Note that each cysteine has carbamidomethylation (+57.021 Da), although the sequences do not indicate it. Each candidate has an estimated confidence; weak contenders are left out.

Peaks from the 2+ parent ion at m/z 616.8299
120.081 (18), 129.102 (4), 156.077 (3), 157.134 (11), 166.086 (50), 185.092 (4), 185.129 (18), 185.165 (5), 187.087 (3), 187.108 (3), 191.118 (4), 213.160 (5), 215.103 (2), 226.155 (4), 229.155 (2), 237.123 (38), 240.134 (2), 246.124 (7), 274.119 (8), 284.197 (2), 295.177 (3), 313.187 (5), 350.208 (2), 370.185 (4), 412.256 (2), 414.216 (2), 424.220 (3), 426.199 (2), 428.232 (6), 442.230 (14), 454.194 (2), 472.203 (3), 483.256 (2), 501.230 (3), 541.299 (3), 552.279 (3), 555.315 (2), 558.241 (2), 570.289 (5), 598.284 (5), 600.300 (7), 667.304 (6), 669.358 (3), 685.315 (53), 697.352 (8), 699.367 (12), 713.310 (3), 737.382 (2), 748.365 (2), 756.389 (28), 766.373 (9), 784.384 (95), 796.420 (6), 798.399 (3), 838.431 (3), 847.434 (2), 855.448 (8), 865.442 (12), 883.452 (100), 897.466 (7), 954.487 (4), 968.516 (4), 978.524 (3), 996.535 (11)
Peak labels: 883.452 b8 | 784.384 b7 | 685.315 b6 | 166.086 y1 | 237.123 y2 | 756.389 a7 | 120.081 immonium F | 185.129 int(IA) | 442.230 b4 | 865.442 b8-H2O | 996.535 b9 | 157.134 int(IA-CO) | 766.373 b7-H2O | 697.352 int(PKEQDV) | 667.304 b6-H2O | 213.160 int(VI) | 570.289 b5 | 185.165 int(VI-CO) | 313.187 b3 | 598.284 int(PKEQD) | 185.092 b2 | 226.155 int(PK) | 424.220 b4-H2O | 187.108 int(DV-CO) | 501.230 int(KEQD) | 472.203 int(EQDV) | 295.177 b3-H2O | 978.524 b9-H2O | 552.279 b5-H2O | 284.197 int(VIA) | 215.103 int(DV) | 350.208 y3 | 483.256 int(PKEQ)
Plausible peptides: {"SPKEQDVVIAF": "99%"}
Modified residues: none | Precursor mass error: +0.3 ppm | Explained intensity: 81% | Bonds covered: 9 of 10 | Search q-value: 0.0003 | From protein: Propionyl-CoA carboxylase alpha chain, mitochondrial (pcca-1, Q19842) | Residues: 504-514 | Order not shown by the fragments: S1-P2

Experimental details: The sample was obtained from Caenorhabditis elegans. The sample: strain: syp-4::ha(ie29); gfp::cosa-1(meIs8); genotype: HA-tagged SYP-4, GFP-tagged COSA-1; material: meiotic nuclei from germline; time: young adult (48 hours after L1); medium: peptone-enriched nematode growth medium with E. coli OP50; treatment: bait: anti-HA antibody (SYP-4::HA); extract: anti-HA immunoprecipitation, in-gel digestion. The sample was digested using chymotrypsin.